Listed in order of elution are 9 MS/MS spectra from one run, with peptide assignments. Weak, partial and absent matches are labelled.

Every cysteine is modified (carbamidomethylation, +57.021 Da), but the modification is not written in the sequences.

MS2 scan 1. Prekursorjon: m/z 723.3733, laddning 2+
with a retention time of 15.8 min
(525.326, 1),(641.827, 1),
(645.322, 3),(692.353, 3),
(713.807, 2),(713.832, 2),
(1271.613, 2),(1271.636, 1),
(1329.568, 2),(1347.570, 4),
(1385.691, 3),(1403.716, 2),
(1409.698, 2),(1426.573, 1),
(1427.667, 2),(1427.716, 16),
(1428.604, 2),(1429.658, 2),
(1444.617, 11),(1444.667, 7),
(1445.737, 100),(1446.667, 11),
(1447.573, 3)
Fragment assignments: none made
ID: unknown

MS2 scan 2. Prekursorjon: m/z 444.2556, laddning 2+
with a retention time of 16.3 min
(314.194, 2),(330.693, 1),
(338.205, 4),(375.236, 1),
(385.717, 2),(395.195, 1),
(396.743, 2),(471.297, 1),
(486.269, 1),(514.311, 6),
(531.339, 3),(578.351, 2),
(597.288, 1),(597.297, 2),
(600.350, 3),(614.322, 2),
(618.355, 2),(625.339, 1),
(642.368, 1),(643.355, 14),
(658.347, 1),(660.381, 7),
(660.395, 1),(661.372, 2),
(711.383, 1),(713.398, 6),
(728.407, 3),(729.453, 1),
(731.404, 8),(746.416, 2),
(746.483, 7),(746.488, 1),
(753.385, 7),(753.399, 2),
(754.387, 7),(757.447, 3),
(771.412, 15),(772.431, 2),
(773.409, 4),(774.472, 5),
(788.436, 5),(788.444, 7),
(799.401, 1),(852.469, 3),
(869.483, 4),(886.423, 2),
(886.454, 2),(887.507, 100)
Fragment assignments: [(531.339, "y4"), (660.381, "y5 +E"), (330.693, "y5^2"), (788.436, "y6 +Q"), (713.398, "b6"), (314.194, "y2-NH3"), (514.311, "y4-NH3"), (642.368, "y5-H2O"), (643.355, "y5-NH3"), (771.412, "y6-NH3"), (385.717, "y6-H2O^2"), (887.507, "parent"), (486.269, "internal-ESLR")]
ID: VQESLRR [90%]
PTMs: none; Molecular formula: C36H66N14O12; Precursor error: -2.0 ppm; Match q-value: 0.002; Species: Chryseobacterium nematophagum; Order not shown by the fragments: S4-R6

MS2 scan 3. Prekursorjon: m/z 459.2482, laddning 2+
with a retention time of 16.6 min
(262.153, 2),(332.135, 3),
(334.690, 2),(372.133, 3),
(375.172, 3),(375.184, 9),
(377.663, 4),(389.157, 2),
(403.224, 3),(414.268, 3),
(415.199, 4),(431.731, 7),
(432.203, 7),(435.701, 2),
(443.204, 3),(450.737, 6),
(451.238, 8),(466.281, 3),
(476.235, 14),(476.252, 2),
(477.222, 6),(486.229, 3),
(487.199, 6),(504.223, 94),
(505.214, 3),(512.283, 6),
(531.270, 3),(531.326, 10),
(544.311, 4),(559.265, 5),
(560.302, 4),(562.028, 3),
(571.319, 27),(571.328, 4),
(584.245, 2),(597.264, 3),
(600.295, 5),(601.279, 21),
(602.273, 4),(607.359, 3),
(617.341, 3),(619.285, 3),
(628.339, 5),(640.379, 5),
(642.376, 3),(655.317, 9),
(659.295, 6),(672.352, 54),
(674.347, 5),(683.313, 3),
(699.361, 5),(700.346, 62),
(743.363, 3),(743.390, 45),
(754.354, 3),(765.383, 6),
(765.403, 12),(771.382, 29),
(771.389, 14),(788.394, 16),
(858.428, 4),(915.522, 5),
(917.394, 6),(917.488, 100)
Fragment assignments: [(414.268, "y4"), (674.347, "y6 +ME"), (375.184, "b3 +RSM"), (504.223, "b4 +E"), (601.279, "b5 +P"), (700.346, "b6 +V"), (771.382, "b7 +A"), (743.363, "y7-H2O"), (487.199, "b4-NH3"), (584.245, "b5-NH3"), (683.313, "b6-NH3"), (754.354, "b7-NH3"), (672.352, "a6"), (743.390, "a7"), (450.737, "parent-NH3^2"), (917.488, "parent")]
ID: RSMEPVAK [85%]
PTMs: none; Molecular formula: C38H68N12O12S; Precursor error: +2.0 ppm; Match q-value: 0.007; Species: Chryseobacterium nematophagum; Order not shown by the fragments: R1-S2

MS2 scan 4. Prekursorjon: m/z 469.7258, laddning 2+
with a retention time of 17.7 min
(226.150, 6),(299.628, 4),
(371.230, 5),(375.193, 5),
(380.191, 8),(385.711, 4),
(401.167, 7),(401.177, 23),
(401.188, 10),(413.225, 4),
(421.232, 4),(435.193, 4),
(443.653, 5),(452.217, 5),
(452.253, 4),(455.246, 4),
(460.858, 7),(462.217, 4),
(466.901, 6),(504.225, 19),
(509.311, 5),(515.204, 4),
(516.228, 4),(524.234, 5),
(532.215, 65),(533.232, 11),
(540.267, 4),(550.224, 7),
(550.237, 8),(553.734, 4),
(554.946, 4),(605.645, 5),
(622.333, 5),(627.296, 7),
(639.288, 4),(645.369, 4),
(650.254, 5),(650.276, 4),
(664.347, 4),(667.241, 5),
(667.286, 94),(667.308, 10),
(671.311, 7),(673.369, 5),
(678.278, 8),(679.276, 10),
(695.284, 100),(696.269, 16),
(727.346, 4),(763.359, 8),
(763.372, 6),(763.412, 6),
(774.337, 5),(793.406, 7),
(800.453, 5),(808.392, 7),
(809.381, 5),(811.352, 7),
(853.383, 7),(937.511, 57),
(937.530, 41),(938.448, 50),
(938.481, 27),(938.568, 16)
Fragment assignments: [(667.308, "y5"), (401.177, "b3 +RDE"), (532.215, "b4 +M"), (695.284, "b5 +Y"), (650.276, "y5-NH3"), (774.337, "b6-H2O"), (504.225, "a4"), (667.286, "a5")]
ID: RDEMYPK [40%]

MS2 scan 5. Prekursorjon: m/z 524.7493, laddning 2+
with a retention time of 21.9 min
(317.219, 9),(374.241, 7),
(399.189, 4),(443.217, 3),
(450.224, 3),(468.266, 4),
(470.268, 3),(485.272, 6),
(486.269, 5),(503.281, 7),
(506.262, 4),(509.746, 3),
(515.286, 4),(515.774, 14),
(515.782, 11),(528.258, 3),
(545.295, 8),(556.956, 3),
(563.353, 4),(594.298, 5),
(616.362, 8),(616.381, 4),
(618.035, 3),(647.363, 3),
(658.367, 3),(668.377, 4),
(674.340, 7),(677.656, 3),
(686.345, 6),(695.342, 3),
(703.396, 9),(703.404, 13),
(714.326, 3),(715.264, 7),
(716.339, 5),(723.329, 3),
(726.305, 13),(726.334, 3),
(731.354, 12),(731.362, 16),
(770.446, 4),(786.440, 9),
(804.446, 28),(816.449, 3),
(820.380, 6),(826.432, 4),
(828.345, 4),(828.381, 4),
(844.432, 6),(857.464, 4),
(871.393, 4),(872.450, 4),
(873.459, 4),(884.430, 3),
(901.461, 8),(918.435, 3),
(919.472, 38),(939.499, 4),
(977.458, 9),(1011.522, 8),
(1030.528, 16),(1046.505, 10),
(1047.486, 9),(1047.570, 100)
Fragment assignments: none made
ID: unassigned
Some peaks fit a peptide that may have been co-isolated: KDTSLEGLGK/2 at m/z 524.29, with y3 317.219, y4 374.241, y5 503.281, b5 545.295, y6 616.362, b6 674.340, y7 703.396, b7 731.354, y8 804.446, b9 901.461, y9 919.472

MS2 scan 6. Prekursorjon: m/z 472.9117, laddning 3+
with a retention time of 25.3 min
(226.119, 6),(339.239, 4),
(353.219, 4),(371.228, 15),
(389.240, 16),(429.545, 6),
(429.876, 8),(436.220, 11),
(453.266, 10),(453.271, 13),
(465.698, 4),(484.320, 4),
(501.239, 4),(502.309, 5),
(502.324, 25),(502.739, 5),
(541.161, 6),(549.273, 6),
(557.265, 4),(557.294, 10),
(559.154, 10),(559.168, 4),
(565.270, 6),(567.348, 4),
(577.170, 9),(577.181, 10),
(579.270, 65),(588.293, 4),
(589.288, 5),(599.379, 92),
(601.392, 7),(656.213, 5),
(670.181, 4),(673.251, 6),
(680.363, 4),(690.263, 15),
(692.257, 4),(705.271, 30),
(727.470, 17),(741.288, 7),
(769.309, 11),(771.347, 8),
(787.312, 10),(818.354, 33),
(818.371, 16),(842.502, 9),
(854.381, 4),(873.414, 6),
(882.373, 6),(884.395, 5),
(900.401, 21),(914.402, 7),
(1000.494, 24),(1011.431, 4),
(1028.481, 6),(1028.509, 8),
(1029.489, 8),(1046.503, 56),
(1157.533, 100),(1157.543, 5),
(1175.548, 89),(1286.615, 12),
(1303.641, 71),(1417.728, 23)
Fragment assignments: none made
ID: no confident match

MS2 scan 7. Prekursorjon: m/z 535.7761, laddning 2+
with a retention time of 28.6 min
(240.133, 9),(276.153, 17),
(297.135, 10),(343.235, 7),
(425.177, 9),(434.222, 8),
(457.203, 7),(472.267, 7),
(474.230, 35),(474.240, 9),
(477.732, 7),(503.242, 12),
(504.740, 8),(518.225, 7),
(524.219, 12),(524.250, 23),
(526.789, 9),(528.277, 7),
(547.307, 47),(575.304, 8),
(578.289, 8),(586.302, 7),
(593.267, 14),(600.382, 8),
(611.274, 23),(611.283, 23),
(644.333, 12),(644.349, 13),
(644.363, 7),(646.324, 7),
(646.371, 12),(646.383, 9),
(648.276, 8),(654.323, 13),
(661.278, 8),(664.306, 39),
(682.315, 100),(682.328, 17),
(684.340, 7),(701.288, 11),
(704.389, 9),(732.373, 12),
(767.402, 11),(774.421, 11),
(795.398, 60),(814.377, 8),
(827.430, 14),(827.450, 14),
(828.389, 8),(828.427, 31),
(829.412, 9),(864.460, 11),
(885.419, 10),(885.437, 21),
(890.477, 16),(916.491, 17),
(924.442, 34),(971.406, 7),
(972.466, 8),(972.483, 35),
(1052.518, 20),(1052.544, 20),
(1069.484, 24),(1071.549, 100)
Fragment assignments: none made
ID: no confident match

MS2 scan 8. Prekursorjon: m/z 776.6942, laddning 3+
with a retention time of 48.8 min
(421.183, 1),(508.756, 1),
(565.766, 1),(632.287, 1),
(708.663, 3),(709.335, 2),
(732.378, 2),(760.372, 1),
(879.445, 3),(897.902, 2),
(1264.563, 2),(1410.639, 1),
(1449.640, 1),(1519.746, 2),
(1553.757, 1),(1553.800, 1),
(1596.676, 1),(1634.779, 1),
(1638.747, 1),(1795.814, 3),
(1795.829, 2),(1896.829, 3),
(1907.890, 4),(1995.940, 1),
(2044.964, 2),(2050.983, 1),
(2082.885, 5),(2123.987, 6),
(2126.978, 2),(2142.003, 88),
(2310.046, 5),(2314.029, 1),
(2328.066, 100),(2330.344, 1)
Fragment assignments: none made
ID: no peptide assigned

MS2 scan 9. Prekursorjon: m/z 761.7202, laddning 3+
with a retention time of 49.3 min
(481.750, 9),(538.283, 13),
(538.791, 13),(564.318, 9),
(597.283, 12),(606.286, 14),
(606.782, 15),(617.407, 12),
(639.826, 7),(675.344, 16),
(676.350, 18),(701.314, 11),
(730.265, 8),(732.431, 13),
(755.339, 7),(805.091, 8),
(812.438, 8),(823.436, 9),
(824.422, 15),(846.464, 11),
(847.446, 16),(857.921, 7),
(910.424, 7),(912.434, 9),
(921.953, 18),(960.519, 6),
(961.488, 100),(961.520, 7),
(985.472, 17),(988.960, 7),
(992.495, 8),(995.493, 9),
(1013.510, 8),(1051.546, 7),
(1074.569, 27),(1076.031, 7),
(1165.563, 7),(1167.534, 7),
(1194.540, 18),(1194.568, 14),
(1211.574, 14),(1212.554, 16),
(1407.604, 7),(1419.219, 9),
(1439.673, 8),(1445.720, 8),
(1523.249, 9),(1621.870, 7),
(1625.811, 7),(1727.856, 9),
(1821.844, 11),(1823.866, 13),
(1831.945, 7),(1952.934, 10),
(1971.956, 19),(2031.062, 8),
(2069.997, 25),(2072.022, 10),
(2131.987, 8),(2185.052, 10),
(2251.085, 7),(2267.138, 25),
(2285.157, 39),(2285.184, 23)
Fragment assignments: none made
ID: unknown

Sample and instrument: This sample is of Chryseobacterium nematophagum origin. Experimental condition: material: culture supernatant (secreted proteins); time: overnight culture; extract: TCA precipitation. Proteins were subjected to digestion with trypsin. These spectra were measured on timsTOF HT.